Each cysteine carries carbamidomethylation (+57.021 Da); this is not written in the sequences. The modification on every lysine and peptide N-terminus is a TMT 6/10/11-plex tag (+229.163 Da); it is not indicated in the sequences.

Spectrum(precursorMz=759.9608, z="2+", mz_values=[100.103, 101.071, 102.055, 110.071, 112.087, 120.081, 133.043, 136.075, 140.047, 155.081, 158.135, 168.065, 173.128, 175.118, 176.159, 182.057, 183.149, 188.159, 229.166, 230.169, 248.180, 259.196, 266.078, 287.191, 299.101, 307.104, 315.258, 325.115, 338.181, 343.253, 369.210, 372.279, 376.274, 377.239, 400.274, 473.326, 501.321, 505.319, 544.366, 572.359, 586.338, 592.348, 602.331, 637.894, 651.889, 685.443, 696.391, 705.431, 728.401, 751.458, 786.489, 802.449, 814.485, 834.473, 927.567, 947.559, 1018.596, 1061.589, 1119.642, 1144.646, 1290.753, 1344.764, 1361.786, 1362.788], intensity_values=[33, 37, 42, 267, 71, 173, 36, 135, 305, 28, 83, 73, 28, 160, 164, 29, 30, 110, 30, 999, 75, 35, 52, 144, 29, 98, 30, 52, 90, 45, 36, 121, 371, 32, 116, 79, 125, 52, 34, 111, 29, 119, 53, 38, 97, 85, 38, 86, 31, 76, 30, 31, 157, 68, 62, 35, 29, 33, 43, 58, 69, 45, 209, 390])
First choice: GITALEISEK
Reliability: near certain, 99%
Lower-ranked matches: none
Molecular formula: C62[13C]8H121N13[15N]2O21
Monoisotopic mass: 1517.9071 Da
Precursor mass error: -0.0 ppm
Share of listed intensity explained: 45%
Backbone bonds with an ion: 9 of 9
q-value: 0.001
Measured neutral mass: 1517.907 Da
Order not shown by the fragments: none
Peak identities:
102.055	immonium E
230.169	tag ion
259.196	a_1+
287.191	b_1+
372.279	a_2+
376.274	y_1+
400.274	b_2+
473.326	a_3+
501.321	b_3+
505.319	y_2+
544.366	a_4+
572.359	b_4+
592.348	y_3+
685.443	b_5+
705.431	y_4+
786.489	a_6+
814.485	b_6+
834.473	y_5+
927.567	b_7+
947.559	y_6+
1018.596	y_7+
1119.642	y_8+

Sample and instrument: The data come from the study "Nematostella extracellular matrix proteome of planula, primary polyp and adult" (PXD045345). Material from Nematostella vectensis was analysed. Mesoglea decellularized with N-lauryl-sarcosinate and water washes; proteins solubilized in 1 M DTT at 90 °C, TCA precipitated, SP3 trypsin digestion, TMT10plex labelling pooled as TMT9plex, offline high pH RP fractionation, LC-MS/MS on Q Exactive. Conditions of this sample: material: decellularized mesoglea (extracellular matrix). Proteins were cut into peptides with trypsin. The peptides were measured on Q Exactive.